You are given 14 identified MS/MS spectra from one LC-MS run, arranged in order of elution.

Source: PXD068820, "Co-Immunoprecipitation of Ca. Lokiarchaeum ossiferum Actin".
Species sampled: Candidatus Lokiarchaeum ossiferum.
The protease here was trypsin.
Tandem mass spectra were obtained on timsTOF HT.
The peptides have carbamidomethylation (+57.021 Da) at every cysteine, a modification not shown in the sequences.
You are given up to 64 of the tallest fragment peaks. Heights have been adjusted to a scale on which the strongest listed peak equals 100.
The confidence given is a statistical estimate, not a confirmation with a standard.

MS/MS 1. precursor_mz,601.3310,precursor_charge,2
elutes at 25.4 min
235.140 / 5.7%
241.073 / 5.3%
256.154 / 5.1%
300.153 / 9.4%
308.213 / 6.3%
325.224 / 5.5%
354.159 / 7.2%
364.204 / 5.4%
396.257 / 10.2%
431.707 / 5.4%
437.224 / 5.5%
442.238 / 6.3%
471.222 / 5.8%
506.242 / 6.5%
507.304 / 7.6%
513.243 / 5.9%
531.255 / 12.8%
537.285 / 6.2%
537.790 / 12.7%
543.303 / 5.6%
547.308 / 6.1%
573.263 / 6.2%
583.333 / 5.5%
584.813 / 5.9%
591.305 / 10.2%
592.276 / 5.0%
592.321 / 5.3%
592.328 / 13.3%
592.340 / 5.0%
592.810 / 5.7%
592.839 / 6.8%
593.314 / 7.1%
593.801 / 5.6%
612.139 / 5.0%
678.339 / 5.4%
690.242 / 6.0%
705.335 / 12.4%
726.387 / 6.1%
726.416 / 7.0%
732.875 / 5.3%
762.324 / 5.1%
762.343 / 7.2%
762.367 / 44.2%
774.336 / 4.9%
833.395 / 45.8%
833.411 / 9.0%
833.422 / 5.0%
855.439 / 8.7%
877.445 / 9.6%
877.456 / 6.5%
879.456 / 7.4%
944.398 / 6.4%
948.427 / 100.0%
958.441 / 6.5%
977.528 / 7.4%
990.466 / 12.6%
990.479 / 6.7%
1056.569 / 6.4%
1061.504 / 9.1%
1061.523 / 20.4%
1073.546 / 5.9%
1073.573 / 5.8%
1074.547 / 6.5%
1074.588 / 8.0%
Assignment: KPVAQMAELSK
Confidence: 0.90
What each peak is:
- 325.224: b3
- 396.257: b4
- 537.285: y10++
- 547.308: y5
- 592.328: precursor-H2O++
- 592.810: precursor-NH3++
- 593.314: precursor-NH3++ isotope
- 678.339: y6
- 726.387: b7
- 855.439: b8
- 877.445: y8
- 1073.573: y10

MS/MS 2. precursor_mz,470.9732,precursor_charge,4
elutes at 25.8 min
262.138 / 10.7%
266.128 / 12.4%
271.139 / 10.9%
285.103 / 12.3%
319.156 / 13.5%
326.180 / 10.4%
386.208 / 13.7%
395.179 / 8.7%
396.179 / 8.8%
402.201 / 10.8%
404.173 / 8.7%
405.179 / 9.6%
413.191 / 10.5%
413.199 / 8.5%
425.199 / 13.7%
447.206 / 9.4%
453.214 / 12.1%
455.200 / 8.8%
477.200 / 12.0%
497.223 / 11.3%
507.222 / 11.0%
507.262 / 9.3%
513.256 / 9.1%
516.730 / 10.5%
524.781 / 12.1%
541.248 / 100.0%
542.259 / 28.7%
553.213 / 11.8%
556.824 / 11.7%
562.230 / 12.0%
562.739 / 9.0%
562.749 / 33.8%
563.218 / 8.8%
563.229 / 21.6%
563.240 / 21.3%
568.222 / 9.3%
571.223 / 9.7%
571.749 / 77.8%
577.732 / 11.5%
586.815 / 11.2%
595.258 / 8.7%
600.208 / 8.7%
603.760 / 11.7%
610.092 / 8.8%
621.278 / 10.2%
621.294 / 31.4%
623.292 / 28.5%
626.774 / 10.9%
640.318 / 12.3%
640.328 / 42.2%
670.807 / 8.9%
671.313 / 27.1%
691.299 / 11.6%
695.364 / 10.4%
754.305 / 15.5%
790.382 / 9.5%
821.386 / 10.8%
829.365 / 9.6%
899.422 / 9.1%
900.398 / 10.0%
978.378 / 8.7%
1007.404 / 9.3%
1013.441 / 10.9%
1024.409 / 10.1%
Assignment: HQFQVVENAEHHYDK
Confidence: 0.99
What each peak is:
- 262.138: y2
- 266.128: b2
- 395.179: b3-H2O
- 413.191: b3
- 425.199: y3
- 507.222: y8++
- 513.256: a4
- 541.248: b4
- 553.213: HHYD internal
- 562.739: y9-H2O++
- 563.229: y9-NH3++
- 571.749: y9++
- 621.278: y10++
- 623.292: b5-NH3
- 640.318: b5
- 670.807: y11++
- 1013.441: y8

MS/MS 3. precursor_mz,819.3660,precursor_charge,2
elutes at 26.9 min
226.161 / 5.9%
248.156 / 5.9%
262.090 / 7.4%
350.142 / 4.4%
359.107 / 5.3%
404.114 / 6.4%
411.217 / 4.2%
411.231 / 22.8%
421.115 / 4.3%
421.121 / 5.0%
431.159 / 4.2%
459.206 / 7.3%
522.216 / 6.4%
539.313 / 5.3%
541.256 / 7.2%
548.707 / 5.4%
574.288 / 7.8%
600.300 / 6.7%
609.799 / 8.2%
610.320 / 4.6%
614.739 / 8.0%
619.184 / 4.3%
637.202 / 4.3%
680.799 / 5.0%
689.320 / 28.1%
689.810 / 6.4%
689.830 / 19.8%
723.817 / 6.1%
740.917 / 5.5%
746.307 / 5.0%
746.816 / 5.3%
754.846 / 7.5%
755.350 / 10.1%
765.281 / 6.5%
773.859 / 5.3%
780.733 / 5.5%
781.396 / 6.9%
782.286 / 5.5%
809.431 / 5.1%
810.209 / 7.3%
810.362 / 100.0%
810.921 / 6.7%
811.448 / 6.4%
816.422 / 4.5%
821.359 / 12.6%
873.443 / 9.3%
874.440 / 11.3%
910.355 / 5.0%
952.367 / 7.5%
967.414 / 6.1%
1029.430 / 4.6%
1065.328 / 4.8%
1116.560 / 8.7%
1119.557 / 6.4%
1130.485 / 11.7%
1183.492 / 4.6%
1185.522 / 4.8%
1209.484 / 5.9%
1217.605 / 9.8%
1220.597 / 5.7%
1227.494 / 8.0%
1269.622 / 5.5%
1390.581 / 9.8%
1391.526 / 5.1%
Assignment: EMCTDKGELYYTK
Confidence: 0.99
What each peak is:
- 248.156: y2
- 411.217: y3
- 421.121: b3
- 574.288: y4
- 600.300: y10-H2O++
- 619.184: b5-H2O
- 637.202: b5
- 680.799: y11-NH3++
- 689.320: y11++
- 746.307: b12++
- 754.846: y12++
- 755.350: y12++ isotope
- 765.281: b6
- 810.362: precursor-H2O++
- 816.422: y6
- 873.443: y7
- 1116.560: y9
- 1209.484: b10-H2O
- 1217.605: y10
- 1227.494: b10
- 1390.581: b11

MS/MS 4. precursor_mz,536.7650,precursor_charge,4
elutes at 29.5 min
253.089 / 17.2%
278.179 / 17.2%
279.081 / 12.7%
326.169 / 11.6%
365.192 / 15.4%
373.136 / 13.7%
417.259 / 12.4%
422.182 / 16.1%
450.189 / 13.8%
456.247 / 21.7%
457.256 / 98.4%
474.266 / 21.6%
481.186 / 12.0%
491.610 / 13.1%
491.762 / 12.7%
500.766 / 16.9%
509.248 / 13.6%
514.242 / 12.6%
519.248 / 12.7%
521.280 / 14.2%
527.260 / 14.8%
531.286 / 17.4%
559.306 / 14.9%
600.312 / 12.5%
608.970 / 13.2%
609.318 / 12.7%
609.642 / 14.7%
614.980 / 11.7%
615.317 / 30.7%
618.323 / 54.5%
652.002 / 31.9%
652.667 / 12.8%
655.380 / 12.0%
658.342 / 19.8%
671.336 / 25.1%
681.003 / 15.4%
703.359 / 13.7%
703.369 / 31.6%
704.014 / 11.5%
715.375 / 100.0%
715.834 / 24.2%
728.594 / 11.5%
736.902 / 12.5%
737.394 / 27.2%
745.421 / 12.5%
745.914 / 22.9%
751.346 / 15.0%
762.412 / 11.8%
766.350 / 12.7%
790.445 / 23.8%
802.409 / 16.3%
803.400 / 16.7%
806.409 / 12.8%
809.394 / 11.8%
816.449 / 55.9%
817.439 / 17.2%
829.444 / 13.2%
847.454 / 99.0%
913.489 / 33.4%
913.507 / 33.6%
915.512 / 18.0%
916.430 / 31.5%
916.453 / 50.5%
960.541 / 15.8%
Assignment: DGETDHPIILHNSPSGAVER
Confidence: 0.90
What each peak is:
- 365.192: LHN internal
- 474.266: y4
- 527.260: y10++
- 531.286: y5
- 600.312: y6-H2O
- 618.323: y6
- 715.375: y7
- 736.902: y14-NH3++
- 745.421: y14++
- 802.409: y8
- 916.453: y9

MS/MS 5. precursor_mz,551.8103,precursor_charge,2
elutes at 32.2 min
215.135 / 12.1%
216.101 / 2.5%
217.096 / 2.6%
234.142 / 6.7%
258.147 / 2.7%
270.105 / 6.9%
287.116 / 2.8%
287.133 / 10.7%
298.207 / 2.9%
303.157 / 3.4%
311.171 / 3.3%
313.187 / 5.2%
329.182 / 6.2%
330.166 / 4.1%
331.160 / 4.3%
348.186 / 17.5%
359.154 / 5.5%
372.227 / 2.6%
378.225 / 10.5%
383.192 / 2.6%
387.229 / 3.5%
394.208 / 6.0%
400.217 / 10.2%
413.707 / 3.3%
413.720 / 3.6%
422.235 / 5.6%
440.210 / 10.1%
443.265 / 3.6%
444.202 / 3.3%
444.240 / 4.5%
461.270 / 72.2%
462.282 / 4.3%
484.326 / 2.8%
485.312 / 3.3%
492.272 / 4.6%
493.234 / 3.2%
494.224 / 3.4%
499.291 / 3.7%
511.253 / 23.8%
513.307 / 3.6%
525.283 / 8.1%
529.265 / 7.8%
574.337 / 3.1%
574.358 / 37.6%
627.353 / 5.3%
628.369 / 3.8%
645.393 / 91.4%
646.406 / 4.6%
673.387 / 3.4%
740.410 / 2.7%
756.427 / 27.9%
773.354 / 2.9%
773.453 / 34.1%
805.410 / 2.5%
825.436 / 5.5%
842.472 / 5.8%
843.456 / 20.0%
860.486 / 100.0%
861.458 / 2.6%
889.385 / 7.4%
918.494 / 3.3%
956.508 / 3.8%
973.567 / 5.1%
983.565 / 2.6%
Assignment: ELSQAILNSK
Confidence: 0.99
What each peak is:
- 215.135: a2
- 234.142: y2
- 287.133: SQA internal
- 311.171: LSQ-H2O internal
- 313.187: QAI internal
- 329.182: LSQ internal
- 330.166: b3
- 331.160: y3-NH3
- 348.186: y3
- 378.225: y7-H2O++
- 387.229: y7++
- 400.217: LSQA internal
- 422.235: y8-NH3++
- 440.210: b4-H2O
- 443.265: y4-H2O
- 444.240: y4-NH3
- 461.270: y4
- 511.253: b5-H2O
- 529.265: b5
- 574.358: y5
- 628.369: y6-NH3
- 645.393: y6
- 756.427: y7-NH3
- 773.453: y7
- 842.472: y8-H2O
- 843.456: y8-NH3
- 860.486: y8
- 956.508: b9
- 973.567: y9

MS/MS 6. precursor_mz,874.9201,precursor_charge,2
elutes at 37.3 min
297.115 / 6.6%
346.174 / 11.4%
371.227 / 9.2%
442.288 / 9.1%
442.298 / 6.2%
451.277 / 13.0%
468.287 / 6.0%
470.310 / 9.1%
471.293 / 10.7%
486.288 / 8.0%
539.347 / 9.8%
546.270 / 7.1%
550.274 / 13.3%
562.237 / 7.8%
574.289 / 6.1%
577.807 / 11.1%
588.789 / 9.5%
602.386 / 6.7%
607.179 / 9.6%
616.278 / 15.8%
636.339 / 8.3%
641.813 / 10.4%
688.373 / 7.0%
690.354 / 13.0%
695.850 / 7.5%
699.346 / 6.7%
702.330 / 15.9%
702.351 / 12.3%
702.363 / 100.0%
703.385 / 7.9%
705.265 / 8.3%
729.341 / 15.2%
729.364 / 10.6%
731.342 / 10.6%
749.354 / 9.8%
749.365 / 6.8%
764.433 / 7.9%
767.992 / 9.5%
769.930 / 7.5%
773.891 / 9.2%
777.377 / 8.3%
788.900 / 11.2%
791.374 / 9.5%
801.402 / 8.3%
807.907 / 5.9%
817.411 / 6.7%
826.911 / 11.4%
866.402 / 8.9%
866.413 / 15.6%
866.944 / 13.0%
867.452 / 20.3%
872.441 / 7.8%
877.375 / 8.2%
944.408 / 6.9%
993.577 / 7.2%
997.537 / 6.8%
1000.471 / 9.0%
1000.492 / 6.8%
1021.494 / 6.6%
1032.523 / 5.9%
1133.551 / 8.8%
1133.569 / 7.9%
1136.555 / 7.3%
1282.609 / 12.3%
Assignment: SDYLHIAAECGSQVAK
Confidence: 0.90
What each peak is:
- 616.278: b5
- 729.364: b6
- 749.365: y7
- 773.891: y14++
- 866.402: precursor-NH3++
- 1000.471: b9
- 1133.569: y11

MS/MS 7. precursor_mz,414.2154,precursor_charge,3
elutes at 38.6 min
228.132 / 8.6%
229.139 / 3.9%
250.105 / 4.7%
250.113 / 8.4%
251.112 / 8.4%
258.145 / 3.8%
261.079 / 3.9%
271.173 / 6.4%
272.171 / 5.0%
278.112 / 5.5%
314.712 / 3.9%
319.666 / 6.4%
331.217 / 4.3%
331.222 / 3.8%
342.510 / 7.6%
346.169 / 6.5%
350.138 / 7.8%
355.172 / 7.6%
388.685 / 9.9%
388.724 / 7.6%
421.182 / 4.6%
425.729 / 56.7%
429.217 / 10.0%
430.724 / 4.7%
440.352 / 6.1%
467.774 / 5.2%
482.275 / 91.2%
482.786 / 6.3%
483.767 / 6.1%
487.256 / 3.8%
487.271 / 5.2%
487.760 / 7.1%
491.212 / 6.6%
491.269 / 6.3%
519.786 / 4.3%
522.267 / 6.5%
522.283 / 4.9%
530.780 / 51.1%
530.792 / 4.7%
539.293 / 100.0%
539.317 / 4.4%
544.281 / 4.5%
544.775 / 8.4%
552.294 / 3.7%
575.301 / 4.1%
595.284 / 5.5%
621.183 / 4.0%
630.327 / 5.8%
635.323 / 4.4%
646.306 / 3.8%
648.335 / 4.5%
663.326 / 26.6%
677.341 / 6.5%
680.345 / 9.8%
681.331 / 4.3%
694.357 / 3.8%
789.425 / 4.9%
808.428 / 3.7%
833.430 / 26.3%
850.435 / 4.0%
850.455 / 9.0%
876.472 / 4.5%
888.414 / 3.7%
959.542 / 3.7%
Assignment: YNIGLSFDRR
Confidence: 0.99
What each peak is:
- 228.132: NI internal
- 258.145: GLS internal
- 278.112: b2
- 331.222: y2
- 425.729: y7++
- 429.217: y3-NH3
- 482.275: y8++
- 530.780: y9-NH3++
- 539.293: y9++
- 544.281: b5-NH3
- 575.301: y4-H2O
- 630.327: b6-H2O
- 648.335: b6
- 663.326: y5-NH3
- 680.345: y5
- 833.430: y7-NH3
- 850.455: y7

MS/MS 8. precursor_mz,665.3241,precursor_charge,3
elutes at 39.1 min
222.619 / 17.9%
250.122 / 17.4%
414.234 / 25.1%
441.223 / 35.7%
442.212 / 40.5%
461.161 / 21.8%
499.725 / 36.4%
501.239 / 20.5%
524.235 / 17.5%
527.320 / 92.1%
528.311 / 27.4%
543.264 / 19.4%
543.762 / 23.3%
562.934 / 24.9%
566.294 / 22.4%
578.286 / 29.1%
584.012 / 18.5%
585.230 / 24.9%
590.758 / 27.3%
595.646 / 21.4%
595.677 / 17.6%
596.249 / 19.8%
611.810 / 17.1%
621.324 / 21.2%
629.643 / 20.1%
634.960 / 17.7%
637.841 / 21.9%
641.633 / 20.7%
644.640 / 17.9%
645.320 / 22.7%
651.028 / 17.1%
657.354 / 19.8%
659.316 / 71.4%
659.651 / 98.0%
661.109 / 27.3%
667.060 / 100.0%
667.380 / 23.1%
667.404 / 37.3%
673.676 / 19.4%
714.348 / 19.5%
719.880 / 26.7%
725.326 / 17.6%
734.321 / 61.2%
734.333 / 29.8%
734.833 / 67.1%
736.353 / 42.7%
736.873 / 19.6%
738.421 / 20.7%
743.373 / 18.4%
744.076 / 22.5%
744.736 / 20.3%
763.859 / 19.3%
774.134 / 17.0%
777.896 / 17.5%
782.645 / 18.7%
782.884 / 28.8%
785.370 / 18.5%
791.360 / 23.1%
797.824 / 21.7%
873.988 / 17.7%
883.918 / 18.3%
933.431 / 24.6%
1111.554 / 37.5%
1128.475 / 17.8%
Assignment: KGVEIPWGEDFGTHHER
Confidence: 0.99
What each peak is:
- 414.234: b4
- 441.223: y3
- 442.212: y7++
- 499.725: y8++
- 527.320: b5
- 578.286: y4
- 585.230: PWGED internal
- 659.316: precursor-H2O+++
- 659.651: precursor-NH3+++
- 725.326: y12-H2O++
- 734.321: y12++
- 736.353: y6
- 933.431: y16++
- 1111.554: b10

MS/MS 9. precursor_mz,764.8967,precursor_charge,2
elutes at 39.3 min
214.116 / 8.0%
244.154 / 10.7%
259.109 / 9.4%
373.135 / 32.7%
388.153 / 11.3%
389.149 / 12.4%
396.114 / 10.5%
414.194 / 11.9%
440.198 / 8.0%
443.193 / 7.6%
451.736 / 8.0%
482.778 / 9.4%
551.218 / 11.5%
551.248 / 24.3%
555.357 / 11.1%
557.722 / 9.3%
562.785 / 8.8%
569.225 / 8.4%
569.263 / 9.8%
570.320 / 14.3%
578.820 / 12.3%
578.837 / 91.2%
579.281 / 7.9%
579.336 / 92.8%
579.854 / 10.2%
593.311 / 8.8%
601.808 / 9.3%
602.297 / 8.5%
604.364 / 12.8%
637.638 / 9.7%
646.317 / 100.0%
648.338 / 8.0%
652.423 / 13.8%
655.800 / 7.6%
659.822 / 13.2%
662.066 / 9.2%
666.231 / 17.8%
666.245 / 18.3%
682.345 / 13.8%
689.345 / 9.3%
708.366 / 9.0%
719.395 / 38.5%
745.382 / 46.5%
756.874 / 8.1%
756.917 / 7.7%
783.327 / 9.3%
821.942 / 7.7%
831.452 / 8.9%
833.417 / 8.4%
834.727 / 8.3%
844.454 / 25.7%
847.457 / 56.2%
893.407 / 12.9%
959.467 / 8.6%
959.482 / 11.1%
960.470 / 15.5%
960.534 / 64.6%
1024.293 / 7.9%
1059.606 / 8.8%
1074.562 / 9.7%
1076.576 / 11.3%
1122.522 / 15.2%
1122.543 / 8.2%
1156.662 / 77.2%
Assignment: EGGEPVIQDGLISSK
Confidence: 0.90
What each peak is:
- 373.135: b4
- 551.248: b6-H2O
- 569.263: b6
- 570.320: y11-NH3++
- 578.837: y11++
- 579.336: y11++ isotope
- 604.364: y6
- 682.345: b7
- 719.395: y7
- 847.457: y8
- 960.534: y9
- 1059.606: y10
- 1156.662: y11

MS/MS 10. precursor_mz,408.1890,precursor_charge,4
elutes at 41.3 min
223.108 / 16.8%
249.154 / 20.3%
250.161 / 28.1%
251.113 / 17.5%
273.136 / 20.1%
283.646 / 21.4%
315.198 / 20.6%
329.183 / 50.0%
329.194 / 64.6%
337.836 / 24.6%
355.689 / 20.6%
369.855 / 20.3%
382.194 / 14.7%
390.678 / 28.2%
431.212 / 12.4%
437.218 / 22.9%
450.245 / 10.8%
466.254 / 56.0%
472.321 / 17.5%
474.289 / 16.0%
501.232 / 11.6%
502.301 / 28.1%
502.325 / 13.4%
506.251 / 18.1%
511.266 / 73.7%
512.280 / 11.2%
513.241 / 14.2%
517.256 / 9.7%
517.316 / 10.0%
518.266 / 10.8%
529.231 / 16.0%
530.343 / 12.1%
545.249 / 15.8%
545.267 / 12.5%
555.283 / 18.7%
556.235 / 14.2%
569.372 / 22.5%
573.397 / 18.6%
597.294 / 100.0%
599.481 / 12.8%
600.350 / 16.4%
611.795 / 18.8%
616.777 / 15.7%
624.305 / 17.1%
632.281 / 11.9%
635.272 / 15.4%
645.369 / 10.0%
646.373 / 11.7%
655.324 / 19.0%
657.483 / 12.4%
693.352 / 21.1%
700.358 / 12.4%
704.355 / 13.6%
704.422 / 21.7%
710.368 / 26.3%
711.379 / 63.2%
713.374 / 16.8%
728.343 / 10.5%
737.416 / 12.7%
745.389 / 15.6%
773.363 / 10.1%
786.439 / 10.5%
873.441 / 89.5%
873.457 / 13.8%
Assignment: EMFDPHYIMHPGR
Confidence: 0.99
What each peak is:
- 329.194: y3
- 355.689: y6++
- 369.855: y9+++
- 382.194: IMH internal
- 437.218: y7++
- 466.254: y4
- 511.266: PHYI internal
- 597.294: y5
- 611.795: y10++
- 693.352: y6-NH3
- 710.368: y6
- 873.441: y7

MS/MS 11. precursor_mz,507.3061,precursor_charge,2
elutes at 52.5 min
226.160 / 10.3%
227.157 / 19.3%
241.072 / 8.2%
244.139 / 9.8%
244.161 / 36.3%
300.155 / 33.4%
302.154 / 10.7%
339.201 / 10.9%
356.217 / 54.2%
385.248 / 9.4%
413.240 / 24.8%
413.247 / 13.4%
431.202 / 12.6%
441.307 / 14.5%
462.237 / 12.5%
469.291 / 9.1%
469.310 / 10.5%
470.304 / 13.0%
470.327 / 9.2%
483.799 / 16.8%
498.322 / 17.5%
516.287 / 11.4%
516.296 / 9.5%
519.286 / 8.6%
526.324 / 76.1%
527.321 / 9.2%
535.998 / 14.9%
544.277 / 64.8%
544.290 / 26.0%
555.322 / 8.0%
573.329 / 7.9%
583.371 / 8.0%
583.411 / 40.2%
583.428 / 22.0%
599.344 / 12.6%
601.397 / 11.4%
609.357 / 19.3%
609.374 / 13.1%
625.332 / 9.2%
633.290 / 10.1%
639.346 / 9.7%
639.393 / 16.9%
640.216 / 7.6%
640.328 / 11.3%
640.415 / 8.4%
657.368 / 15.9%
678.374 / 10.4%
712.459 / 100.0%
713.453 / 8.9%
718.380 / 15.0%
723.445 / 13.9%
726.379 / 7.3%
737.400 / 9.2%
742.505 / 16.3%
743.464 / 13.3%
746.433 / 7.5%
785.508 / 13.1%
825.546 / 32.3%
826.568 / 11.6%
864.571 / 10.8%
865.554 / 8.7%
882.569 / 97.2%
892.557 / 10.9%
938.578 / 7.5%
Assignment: MGLEIIIPK
Confidence: 0.99
What each peak is:
- 227.157: y4-NH3++
- 244.161: y2
- 300.155: GLE internal
- 302.154: b3
- 356.217: LEI internal
- 413.240: GLEI internal
- 431.202: b4
- 470.327: y4
- 516.287: a5
- 544.277: b5
- 583.411: y5
- 639.346: b6-H2O
- 657.368: b6
- 712.459: y6
- 825.546: y7
- 864.571: y8-H2O
- 865.554: y8-NH3
- 882.569: y8

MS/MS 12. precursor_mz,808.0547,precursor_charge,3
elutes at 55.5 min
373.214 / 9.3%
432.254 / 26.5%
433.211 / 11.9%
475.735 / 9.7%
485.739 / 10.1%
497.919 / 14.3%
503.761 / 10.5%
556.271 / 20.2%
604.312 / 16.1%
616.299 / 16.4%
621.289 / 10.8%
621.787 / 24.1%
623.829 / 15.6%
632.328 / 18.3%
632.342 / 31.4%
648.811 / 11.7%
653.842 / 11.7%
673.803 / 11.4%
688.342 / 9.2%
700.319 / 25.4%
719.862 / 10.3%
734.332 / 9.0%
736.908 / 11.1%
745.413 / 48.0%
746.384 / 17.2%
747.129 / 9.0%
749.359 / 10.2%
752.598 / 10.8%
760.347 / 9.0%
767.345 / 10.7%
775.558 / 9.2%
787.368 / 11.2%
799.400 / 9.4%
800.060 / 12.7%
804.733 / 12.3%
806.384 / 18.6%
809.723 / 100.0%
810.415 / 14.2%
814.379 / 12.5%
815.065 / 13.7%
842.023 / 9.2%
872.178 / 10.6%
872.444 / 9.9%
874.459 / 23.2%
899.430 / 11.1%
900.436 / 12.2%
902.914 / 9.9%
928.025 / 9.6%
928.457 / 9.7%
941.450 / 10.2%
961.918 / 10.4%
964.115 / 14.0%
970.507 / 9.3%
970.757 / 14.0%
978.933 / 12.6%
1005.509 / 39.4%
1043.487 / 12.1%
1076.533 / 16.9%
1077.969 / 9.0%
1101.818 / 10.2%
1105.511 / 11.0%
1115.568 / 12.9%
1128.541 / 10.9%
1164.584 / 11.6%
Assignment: SLHETSMIAASMSAMEIEATGVR
Confidence: 0.90
What each peak is:
- 373.214: y7++
- 432.254: y4
- 433.211: TSMI internal
- 485.739: b9++
- 621.289: b12-H2O++
- 632.342: y6
- 673.803: b13++
- 700.319: b14-H2O++
- 745.413: y7
- 874.459: y8
- 899.430: b8
- 900.436: b8 isotope
- 1005.509: y9
- 1076.533: y10
- 1128.541: b11

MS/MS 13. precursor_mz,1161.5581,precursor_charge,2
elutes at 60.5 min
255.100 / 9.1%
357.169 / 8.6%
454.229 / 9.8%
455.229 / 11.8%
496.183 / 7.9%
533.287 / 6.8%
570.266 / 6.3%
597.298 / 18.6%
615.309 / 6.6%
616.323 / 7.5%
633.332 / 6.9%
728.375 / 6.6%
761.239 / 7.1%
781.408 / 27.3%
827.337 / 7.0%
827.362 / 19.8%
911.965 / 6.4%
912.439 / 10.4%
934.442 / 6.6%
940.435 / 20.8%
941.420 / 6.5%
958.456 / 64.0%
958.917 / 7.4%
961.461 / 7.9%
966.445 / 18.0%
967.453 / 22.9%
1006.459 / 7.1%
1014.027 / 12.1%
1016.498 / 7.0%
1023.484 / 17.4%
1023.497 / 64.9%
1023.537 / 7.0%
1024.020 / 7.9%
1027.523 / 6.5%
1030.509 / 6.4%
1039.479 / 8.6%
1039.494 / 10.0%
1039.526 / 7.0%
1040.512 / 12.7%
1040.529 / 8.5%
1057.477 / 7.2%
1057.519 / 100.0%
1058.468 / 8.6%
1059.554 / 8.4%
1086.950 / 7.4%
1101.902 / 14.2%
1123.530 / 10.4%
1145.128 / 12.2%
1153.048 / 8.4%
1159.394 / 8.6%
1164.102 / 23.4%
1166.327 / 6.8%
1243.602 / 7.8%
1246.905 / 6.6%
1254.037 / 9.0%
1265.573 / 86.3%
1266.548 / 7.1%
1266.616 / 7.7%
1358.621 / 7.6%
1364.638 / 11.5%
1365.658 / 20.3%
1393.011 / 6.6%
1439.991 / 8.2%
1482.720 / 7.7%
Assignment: EFPQLDDIVPAMGYNDEQIK
Confidence: 0.90
What each peak is:
- 454.229: PQLD internal
- 597.298: b5-H2O
- 615.309: b5
- 827.362: b7-H2O
- 940.435: b8-H2O
- 941.420: b8-NH3
- 958.456: b8
- 966.445: y8
- 1023.497: y18++
- 1039.494: b9-H2O
- 1057.519: b9
- 1265.573: y11
- 1364.638: y12

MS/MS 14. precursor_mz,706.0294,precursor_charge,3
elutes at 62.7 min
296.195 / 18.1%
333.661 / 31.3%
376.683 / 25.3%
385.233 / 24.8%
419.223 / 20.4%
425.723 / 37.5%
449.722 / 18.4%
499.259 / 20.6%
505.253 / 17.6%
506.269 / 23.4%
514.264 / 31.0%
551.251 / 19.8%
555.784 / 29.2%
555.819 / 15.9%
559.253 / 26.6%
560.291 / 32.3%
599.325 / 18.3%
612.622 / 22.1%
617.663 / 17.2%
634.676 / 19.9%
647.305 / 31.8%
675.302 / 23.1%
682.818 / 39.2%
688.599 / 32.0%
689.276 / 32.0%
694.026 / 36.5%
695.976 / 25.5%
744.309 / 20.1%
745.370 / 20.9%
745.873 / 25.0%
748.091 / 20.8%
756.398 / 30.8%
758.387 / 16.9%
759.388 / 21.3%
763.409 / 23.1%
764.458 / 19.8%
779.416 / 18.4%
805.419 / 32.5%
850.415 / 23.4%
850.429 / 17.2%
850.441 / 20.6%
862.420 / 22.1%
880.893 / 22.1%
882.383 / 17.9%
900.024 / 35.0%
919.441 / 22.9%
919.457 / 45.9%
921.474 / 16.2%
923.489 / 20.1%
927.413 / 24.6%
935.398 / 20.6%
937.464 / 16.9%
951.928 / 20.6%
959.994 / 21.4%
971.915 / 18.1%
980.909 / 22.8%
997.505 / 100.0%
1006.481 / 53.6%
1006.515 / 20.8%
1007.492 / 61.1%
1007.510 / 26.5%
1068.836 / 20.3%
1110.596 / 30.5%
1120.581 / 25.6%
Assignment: VSLHNDIAFISYELYGFK
Confidence: 0.99
What each peak is:
- 333.661: b6++
- 425.723: b8++
- 499.259: b9++
- 514.264: y4
- 560.291: y9++
- 599.325: b11++
- 745.370: b13++
- 745.873: b13++ isotope
- 756.398: y6
- 779.416: b7
- 850.441: b8
- 919.457: y7
- 997.505: b9
- 1006.481: y8
- 1007.492: y8 isotope
- 1110.596: b10